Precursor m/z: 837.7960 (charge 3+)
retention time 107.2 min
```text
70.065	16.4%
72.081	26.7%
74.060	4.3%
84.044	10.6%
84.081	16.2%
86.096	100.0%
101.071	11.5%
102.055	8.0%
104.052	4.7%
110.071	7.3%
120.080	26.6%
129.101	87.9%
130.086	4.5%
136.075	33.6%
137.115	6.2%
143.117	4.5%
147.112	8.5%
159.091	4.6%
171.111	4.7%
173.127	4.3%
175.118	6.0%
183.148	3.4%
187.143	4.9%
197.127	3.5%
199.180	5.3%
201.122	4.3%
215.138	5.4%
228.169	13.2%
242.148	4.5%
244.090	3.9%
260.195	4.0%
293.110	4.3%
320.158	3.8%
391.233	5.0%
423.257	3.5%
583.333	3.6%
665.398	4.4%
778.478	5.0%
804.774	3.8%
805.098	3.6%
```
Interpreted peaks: 72.081 imm V, 74.060 y1 2+, 84.044 imm E-H2O, 84.081 imm K-NH3, 86.096 imm L/I, 101.071 imm Q, 102.055 imm E, 120.080 imm F, 129.101 y1-H2O, 130.086 y1-NH3, 136.075 imm Y, 143.117 internal GL-CO, 147.112 y1, 171.111 internal GL, 173.127 internal TV-CO, 201.122 internal TV, 228.169 b2, 242.148 internal LQ, 260.195 y2, 293.110 internal YE, 391.233 b3, 423.257 y3, 583.333 y9-NH3 2+, 665.398 y5, 778.478 y6
Best candidate: VKYEETVFYGLQYILNKYLK
ID confidence: 0.90
Could also be: none
Molecular formula: C122H183N25O32 | Calculated monoisotopic mass: 2510.3461 Da | Source protein: Nicotinamide phosphoribosyltransferase (NAMPT, P43490) | Location: 52-71 | Order not shown by the fragments: V1-K2, E4-I14, N16-K17

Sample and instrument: The sample analysed here came from Homo sapiens. Sample details: strain: U2OS; material: cells; method: SILAC labelling, Q Exactive. The peptides result from digestion with trypsin. Ion dissociation was performed by HCD.